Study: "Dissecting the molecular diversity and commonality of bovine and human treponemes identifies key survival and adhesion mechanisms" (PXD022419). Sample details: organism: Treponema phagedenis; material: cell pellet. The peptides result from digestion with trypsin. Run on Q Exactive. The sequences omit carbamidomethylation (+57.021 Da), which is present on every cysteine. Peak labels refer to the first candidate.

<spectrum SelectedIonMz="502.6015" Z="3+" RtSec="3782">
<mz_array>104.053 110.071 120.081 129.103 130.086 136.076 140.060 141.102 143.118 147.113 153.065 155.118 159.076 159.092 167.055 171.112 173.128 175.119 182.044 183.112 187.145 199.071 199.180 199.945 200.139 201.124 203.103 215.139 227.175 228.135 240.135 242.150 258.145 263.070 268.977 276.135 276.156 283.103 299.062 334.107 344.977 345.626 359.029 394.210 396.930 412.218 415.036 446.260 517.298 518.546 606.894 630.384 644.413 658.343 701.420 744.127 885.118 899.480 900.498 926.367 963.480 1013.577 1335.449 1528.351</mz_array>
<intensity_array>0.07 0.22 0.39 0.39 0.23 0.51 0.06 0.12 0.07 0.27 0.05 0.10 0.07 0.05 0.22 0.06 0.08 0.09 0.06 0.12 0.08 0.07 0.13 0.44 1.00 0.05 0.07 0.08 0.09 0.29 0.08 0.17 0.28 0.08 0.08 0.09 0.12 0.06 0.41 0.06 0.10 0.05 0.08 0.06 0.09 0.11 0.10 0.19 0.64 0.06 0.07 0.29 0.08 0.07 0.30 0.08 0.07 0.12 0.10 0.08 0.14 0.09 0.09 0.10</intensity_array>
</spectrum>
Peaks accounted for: 147.113 = y1, 276.156 = y2, 446.260 = y4, 517.298 = y5, 630.384 = y6, 701.420 = y7, 963.480 = y9, 228.135 = b2, 658.343 = b6, 129.103 = y1-H2O, 130.086 = y1-NH3, 258.145 = y2-H2O, 899.480 = y9-CH4SO, 412.218 = b4-H2O, 200.139 = a2, 242.150 = int LAG, 334.107 = int DM(+15.99)A, 104.053 = immonium M
Peptide candidates:
1. NITTIDM(+15.99)ALAGLEK | secure
Modifications: oxidation on M7 | Molecular formula: C64H112N16O23S | Calculated mass: 1504.7807 Da | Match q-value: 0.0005 | Residues whose order the peaks leave open: N1-I2, T3-I5, G11-L12